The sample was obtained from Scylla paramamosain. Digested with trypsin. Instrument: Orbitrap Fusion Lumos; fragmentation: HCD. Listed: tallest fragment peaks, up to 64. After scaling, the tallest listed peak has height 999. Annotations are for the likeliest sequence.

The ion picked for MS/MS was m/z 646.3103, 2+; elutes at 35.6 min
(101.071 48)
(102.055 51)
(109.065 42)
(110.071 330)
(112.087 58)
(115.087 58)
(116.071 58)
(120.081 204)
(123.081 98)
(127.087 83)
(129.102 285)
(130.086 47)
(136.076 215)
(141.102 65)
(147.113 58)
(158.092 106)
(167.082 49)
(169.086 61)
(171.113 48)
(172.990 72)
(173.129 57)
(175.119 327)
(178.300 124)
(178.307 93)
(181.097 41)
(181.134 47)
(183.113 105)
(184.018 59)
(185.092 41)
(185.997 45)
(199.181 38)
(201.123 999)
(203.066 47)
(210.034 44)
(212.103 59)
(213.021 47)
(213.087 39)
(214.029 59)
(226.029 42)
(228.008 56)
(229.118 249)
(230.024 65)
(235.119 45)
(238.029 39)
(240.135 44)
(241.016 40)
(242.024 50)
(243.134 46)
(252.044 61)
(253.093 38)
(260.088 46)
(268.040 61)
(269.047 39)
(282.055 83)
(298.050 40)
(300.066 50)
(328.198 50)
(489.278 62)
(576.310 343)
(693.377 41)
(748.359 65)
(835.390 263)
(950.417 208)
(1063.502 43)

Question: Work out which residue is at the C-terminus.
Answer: The residue is arginine (R).

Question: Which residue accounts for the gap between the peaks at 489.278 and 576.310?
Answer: The observed gap, 87.032, agrees with the residue mass of serine (S), 87.032.

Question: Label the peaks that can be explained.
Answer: 175.119 is y1 +R; 489.278 is y5; 576.310 is y6 +S; 748.359 is y8 +GD; 835.390 is y9 +S; 950.417 is y10 +D; 1063.502 is y11 +L; 229.118 is b2 +DL; 158.092 is y1-NH3; 328.198 is y3-NH3; 201.123 is a2; 171.113 is internal GL; 203.066 is internal DS; 260.088 is internal DSG; 112.087 is imm(R-NH3)

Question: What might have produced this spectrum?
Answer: DLLDSGDSGSGLR, almost certain, 99%

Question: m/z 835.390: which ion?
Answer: m/z 835.390, ion y9, the last 9 residues (SGDSGSGLR), charge 1+.

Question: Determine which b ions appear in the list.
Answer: b2.

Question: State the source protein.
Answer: Fibrinogen C-terminal domain-containing protein (O3P69_011898, A0AAW0SB08), residues 559 to 571; number of other genes with the same peptide: 9.

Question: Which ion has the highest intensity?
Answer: The annotation at m/z 201.123 is a2, which stands for the first 2 residues (DL), charge 1+, minus CO.